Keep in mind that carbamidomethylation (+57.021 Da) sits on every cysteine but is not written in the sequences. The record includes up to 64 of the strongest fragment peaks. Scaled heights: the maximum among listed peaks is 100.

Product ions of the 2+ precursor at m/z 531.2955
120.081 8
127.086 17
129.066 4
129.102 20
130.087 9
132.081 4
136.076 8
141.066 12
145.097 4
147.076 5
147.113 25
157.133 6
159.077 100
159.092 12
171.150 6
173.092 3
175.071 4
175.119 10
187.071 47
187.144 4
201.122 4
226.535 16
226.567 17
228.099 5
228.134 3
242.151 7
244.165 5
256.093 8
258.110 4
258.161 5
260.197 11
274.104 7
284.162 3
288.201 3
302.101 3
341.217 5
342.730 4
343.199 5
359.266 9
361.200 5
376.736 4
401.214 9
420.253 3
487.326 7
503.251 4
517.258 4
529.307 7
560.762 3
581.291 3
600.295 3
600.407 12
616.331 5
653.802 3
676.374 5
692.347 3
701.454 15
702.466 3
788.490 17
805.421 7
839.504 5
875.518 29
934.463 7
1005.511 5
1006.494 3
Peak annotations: 147.113 -> y1+ +K | 260.197 -> y2+ +I | 359.266 -> y3+ +V | 487.326 -> y4+ +Q | 600.407 -> y5+ +L | 701.454 -> y6+ +T | 788.490 -> y7+ +S | 875.518 -> y8+ +S | 187.071 -> b2+ +DA | 274.104 -> b3+ +S | 129.102 -> y1-H2O+ | 130.087 -> y1-NH3+ | 256.093 -> b3-H2O+ | 159.077 -> a2+ | 147.076 -> int. SS-CO | 175.071 -> int. SS | 228.134 -> int. QV | 242.151 -> int. LQ | 341.217 -> int. LQV | 343.199 -> int. TLQ
Best hit: DASSTLQVIK (confidence 0.99)
Modifications: none
Formula: C45H80N12O17
Calculated monoisotopic mass: 1060.5764 Da
Share of listed intensity explained: 57%
Cleavages seen: 8 of 9
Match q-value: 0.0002
Source protein: Mitochondrial carrier (FOMPIDRAFT_1133094, S8DV41)
Protein positions: 250-259
Order taken from the database: D1-A2

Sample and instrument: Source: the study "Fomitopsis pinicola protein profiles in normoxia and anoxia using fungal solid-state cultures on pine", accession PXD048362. The sample was taken from Fomitopsis pinicola. Peptides were generated by digestion with trypsin. The mass spectrometer used for acquisition was Orbitrap Exploris 480.